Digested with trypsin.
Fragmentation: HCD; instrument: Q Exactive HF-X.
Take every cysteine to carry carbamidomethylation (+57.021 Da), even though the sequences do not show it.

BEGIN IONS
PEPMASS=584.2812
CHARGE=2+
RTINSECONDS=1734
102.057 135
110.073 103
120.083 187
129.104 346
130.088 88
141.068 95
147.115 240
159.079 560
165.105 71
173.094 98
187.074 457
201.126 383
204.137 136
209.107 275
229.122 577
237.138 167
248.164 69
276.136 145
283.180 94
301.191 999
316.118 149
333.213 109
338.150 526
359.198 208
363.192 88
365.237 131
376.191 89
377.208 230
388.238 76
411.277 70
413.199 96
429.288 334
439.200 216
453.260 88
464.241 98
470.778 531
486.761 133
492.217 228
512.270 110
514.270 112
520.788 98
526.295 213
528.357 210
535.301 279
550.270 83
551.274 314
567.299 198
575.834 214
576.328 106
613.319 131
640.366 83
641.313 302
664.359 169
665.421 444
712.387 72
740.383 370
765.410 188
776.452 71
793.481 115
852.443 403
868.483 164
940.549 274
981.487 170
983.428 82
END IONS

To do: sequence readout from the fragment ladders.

From precursor m/z 584.2812 and charge 2+, the neutral mass comes to 1166.548 Da.

y ladder from the C-terminus, baseline water + proton = 19.018:
y1 147.115: +128.097 = K
y3 363.192: +216.077 = possibly D + T, or E + S (order not shown)
y4 464.241: +101.049 = T
y5 551.274: +87.033 = S
y6 664.359: +113.085 = L/I
y7 765.410: +101.051 = T
y8 852.443: +87.033 = S
y9 981.487: +129.044 = E
From the last y ion up to MH+: 186.07 = possibly W, or A + D, or E + G (order not shown)

In the b series, reading runs from the N-terminus and begins at a proton (1.007):
b ion 187.074: +186.067 = possibly W, or A + D, or E + G (order not shown)
b ion 316.118: +129.044 = E

So far the sequence reads [186.067 Da]ESTLST[216.077 Da]K, with masses in place of the unread parts. Leu and Ile weigh the same, so both are written L.

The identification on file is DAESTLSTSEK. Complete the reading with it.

DA accounts for the 186.067 gap (calc. 186.064).
SE accounts for the 216.077 gap (calc. 216.075).
Total: 1166.530 Da calculated, 1166.548 Da from the precursor.

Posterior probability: 99%
Annotation: 102.057 is Imm-E, 129.104 is y1-H2O+, 130.088 is y1-NH3+, 147.115 is y1+, 159.079 is a2+, 187.074 is b2+, 316.118 is b3+, 363.192 is y3+, 464.241 is y4+, 551.274 is y5+, 664.359 is y6+, 765.410 is y7+, 852.443 is y8+, 981.487 is y9+